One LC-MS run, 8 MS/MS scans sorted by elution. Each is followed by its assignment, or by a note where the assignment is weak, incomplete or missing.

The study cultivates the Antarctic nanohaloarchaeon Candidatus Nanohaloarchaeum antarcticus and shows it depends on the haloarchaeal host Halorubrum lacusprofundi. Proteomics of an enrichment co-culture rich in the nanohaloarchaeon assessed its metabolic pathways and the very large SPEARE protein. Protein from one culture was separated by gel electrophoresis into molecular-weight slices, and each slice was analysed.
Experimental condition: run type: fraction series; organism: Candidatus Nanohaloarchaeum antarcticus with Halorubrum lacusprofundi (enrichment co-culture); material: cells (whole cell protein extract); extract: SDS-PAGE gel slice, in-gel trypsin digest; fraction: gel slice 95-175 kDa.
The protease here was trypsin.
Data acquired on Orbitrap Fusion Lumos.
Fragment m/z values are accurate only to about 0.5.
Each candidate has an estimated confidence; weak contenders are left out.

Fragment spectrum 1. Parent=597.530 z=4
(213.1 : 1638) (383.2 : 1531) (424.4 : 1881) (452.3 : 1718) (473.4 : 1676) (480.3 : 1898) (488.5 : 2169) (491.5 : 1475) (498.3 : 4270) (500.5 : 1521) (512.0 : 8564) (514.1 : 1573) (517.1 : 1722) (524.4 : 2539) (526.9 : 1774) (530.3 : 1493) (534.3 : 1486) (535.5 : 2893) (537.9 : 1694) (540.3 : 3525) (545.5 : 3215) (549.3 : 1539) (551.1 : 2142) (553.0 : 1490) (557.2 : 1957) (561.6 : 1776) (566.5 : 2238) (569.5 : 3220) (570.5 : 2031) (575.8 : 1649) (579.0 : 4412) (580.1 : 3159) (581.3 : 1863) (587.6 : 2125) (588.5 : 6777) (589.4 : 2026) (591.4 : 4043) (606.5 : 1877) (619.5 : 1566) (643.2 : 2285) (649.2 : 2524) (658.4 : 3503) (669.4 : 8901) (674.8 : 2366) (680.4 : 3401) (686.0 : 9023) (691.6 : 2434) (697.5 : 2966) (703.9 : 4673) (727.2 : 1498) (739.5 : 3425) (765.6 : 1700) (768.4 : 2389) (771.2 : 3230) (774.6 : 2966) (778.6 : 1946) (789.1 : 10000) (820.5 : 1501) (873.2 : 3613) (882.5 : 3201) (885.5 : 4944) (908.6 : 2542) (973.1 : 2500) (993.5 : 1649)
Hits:
1) EALQEAGMDKDTSQNVEDIHR picked at isotope +1: 0.99
Backbone bonds with an ion: 7 of 20
Neutral mass: 2386.091 Da (M+1 peak)
Peak assignments: 540.3 [y4]; 549.3 [y9++]; 669.4 [y5]; 768.4 [y6]; 873.2 [y15++]; 882.5 [y7]; 908.6 [y16++]; 993.5 [y8-NH3]

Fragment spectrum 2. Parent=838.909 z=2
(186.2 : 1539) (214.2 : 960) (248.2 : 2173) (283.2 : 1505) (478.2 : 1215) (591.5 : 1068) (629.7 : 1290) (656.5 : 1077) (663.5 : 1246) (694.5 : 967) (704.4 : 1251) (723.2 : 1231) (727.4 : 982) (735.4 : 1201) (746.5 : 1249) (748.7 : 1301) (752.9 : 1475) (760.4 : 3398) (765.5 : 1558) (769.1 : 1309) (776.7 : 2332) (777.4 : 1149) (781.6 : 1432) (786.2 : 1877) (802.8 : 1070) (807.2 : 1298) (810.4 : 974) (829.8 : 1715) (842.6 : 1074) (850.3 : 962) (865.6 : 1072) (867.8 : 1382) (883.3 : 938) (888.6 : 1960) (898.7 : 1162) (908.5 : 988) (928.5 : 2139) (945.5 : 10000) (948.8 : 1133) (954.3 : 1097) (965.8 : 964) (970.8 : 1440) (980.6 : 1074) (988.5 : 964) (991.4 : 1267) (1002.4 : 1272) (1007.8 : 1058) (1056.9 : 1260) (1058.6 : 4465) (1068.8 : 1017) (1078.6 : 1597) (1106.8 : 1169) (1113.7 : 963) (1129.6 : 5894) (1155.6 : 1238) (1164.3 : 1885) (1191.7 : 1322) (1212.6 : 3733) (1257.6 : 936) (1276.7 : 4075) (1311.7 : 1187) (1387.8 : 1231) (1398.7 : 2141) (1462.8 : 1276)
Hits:
1) NVSVM(ox)AIGQGGENEVR picked at isotope +1: 0.99
Backbone bonds with an ion: 8 of 15
Neutral mass: 1675.803 Da (M+1 peak)
Peak assignments: 186.2 [a2]; 214.2 [b2]; 283.2 [b3-H2O]; 760.4 [y7]; 781.6 [y15++]; 888.6 [y8]; 928.5 [y9-NH3]; 945.5 [y9]; 1058.6 [y10]; 1129.6 [y11]; 1276.7 [y12]; 1462.8 [y14]

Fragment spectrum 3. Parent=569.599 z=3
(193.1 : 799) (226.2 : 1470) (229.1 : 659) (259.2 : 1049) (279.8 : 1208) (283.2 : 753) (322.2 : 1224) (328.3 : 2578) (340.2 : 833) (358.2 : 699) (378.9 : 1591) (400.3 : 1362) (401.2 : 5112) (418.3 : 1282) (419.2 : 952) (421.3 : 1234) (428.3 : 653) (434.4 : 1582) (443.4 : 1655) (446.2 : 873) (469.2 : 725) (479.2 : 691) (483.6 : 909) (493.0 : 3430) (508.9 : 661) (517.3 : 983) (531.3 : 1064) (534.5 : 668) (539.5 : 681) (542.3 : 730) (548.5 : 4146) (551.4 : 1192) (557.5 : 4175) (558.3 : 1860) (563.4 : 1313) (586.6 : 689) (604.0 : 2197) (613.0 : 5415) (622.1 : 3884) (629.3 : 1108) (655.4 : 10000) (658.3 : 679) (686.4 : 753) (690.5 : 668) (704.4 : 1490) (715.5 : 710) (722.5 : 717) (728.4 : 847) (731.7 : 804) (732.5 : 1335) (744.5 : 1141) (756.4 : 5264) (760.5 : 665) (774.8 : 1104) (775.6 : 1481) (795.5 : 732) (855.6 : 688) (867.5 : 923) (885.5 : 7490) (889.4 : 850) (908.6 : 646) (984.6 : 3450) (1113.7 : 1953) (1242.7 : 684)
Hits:
1) ENGYEEVETPHVFR picked at isotope +1: 0.99
Backbone bonds with an ion: 11 of 13
Neutral mass: 1705.775 Da (M+1 peak)
Peak assignments: 226.2 [b2-H2O]; 279.8 [y4++]; 283.2 [b3-H2O]; 322.2 [y2]; 328.3 [y5++]; 378.9 [y6++]; 421.3 [y3]; 434.4 [y7-H2O++]; 443.4 [y7++]; 446.2 [b4-H2O]; 469.2 [y11+++]; 493.0 [y8++]; 517.3 [b9-H2O++]; 548.5 [y9-H2O++]; 557.5 [y9++]; 558.3 [y4]; 563.4 [prec-H2O+++]; 613.0 [y10-H2O++]; 622.1 [y10++]; 655.4 [y5]; 704.4 [b6-H2O]; 731.7 [y12++]; 756.4 [y6]; 867.5 [y7-H2O]; 885.5 [y7]; 984.6 [y8]; 1113.7 [y9]; 1242.7 [y10]

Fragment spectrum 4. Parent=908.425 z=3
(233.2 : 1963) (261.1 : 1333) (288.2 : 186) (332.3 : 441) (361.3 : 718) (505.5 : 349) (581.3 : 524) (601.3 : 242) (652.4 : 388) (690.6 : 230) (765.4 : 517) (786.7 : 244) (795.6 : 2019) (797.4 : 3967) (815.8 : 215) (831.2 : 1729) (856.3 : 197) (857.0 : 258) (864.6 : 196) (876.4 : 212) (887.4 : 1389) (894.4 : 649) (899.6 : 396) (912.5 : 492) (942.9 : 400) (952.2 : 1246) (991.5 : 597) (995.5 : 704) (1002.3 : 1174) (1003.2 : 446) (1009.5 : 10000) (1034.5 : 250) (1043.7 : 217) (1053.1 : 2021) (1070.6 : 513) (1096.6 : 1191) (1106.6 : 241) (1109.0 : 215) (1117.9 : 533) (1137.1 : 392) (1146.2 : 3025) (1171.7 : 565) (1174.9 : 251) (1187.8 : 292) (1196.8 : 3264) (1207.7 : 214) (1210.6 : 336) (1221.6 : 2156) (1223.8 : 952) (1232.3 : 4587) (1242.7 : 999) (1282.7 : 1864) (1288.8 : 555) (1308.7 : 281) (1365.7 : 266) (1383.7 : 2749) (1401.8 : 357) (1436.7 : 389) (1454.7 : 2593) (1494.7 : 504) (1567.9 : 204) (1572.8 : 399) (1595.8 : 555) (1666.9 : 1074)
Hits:
1) FLATGETTELAPRDPDPN(deam)GSYEWR: 0.99
Backbone bonds with an ion: 15 of 23
Neutral mass: 2722.253 Da
Peak assignments: 233.2 [a2]; 261.1 [b2]; 332.3 [b3]; 361.3 [y2]; 505.5 [y8++]; 601.3 [b6-H2O]; 795.6 [y13++]; 797.4 [y6]; 831.2 [y14++]; 887.4 [y15++]; 894.4 [y7-H2O]; 912.5 [y7]; 952.2 [y16++]; 991.5 [y8-H2O]; 1002.3 [y17++]; 1009.5 [y8]; 1053.1 [y18++]; 1137.1 [y20-H2O++]; 1146.2 [y20++]; 1196.8 [y21++]; 1221.6 [y10]; 1223.8 [y22-NH3++]; 1232.3 [y22++]; 1288.8 [y23++]

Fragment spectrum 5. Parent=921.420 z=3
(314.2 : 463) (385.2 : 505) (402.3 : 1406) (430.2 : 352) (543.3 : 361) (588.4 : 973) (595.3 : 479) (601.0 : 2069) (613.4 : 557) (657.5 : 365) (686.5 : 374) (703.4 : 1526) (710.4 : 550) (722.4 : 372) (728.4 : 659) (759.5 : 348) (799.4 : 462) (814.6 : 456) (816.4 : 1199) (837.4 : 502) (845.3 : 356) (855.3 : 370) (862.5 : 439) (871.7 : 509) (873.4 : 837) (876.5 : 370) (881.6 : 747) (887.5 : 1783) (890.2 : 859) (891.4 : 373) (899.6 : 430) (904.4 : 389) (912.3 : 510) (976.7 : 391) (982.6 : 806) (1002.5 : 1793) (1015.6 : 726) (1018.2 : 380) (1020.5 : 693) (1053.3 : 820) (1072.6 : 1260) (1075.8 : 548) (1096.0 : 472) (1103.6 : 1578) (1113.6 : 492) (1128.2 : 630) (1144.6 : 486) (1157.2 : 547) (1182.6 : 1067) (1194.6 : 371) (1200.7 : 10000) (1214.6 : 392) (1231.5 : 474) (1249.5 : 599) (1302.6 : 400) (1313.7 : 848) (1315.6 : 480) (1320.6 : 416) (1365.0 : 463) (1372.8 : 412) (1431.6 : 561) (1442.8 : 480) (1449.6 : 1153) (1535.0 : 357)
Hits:
1) TGSGFYDYEN(deam)GGAEIPTDAIDADVRK: 0.95
Backbone bonds with an ion: 16 of 25
Neutral mass: 2761.238 Da
Peak assignments: 402.3 [y3]; 588.4 [y5]; 595.3 [b6-H2O]; 601.0 [y11++]; 613.4 [b6]; 657.5 [y12++]; 686.5 [y6-NH3]; 703.4 [y6]; 710.4 [b7-H2O]; 728.4 [b7]; 799.4 [y7-NH3]; 814.6 [y16++]; 816.4 [y7]; 873.4 [b8-H2O]; 887.5 [y8]; 1002.5 [y9]; 1018.2 [y19++]; 1020.5 [b9]; 1075.8 [y20++]; 1103.6 [y10]; 1157.2 [y21++]; 1182.6 [y11-H2O]; 1200.7 [y11]; 1231.5 [b12-H2O]; 1249.5 [b12]; 1313.7 [y12]; 1320.6 [b13]; 1431.6 [b14-H2O]; 1442.8 [y13]; 1449.6 [b14]

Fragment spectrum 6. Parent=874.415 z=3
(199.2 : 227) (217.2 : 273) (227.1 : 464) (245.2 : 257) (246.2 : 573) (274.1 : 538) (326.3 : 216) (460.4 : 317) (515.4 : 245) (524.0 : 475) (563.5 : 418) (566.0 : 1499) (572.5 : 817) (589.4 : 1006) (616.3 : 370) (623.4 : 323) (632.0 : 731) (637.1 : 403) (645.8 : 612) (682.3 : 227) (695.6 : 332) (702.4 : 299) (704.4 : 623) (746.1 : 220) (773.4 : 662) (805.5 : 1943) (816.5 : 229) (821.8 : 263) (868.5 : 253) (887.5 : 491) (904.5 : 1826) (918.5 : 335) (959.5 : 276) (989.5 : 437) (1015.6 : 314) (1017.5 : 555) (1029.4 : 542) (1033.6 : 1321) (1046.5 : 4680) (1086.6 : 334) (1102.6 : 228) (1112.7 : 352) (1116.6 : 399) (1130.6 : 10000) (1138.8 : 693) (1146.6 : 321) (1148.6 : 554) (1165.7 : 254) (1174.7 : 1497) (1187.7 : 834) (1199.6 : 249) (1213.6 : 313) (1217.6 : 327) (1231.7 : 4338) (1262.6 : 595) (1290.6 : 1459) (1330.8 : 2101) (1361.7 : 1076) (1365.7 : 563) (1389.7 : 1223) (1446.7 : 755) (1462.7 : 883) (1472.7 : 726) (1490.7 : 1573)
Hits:
1) SWAGSDRDGNPFVTPEVTDETLAR picked at isotope +1: 0.98
Backbone bonds with an ion: 12 of 23
Neutral mass: 2620.223 Da (M+1 peak)
Peak assignments: 274.1 [b2]; 460.4 [y4]; 524.0 [b10++]; 566.0 [y10++]; 572.5 [b11++ or y5-NH3]; 589.4 [y5]; 616.3 [y11++]; 645.8 [b12++]; 695.6 [b13++]; 704.4 [y6]; 746.1 [b14++]; 805.5 [y7]; 887.5 [y8-NH3]; 904.5 [y8]; 1015.6 [y9-H2O]; 1029.4 [b10-NH3]; 1033.6 [y9]; 1046.5 [b10]; 1112.7 [y10-H2O]; 1130.6 [y10]; 1138.8 [y21++]; 1213.6 [y11-H2O]; 1231.7 [y11]; 1290.6 [b12]; 1330.8 [y12]; 1361.7 [a13]; 1389.7 [b13]; 1462.7 [a14]; 1472.7 [b14-H2O]; 1490.7 [b14]

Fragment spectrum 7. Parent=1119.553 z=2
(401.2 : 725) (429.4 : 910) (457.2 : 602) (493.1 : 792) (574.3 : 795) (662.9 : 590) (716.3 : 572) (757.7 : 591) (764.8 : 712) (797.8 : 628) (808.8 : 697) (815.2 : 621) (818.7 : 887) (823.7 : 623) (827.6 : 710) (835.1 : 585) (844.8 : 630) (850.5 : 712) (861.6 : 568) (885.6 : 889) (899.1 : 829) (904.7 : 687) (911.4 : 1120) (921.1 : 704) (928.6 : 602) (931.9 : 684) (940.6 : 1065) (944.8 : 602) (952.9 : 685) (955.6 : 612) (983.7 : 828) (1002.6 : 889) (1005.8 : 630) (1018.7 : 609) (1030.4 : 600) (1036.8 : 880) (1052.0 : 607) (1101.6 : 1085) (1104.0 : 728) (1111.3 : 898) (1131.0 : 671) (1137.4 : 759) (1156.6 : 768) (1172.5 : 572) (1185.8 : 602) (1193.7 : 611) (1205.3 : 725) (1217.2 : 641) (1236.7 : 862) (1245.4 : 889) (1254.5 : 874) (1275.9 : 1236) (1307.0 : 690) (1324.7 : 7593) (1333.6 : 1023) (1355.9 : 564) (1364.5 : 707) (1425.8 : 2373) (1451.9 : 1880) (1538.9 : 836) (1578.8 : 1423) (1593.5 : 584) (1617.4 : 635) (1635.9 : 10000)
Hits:
1) FYAGYPITPATDVMTYLTGR picked at isotope +1: 0.90
Backbone bonds with an ion: 7 of 19
Neutral mass: 2237.091 Da (M+1 peak)
Peak assignments: 429.4 [y4-NH3]; 574.3 [a5]; 662.9 [y12++]; 818.7 [y15++]; 885.6 [a8]; 928.6 [y17++]; 940.6 [y8]; 1036.8 [y19-H2O++]; 1156.6 [y10]; 1324.7 [y12]; 1425.8 [y13]; 1538.9 [y14]; 1635.9 [y15]

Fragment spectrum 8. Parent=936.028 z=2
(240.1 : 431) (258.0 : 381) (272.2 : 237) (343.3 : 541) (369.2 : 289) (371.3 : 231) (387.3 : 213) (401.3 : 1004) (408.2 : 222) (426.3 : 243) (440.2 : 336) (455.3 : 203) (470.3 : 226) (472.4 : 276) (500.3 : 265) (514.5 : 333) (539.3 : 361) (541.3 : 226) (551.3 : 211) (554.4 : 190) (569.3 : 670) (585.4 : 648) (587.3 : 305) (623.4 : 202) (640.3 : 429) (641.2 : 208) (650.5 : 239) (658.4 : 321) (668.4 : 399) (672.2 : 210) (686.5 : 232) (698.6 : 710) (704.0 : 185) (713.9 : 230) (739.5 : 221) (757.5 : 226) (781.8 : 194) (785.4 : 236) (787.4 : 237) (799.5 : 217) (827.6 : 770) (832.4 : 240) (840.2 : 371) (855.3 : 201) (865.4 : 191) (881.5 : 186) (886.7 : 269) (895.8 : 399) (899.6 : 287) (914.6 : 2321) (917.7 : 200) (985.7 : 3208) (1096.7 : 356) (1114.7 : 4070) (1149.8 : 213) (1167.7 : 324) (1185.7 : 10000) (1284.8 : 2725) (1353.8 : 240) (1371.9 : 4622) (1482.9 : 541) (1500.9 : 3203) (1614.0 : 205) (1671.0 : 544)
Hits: none found
Neutral mass: 1870.041 Da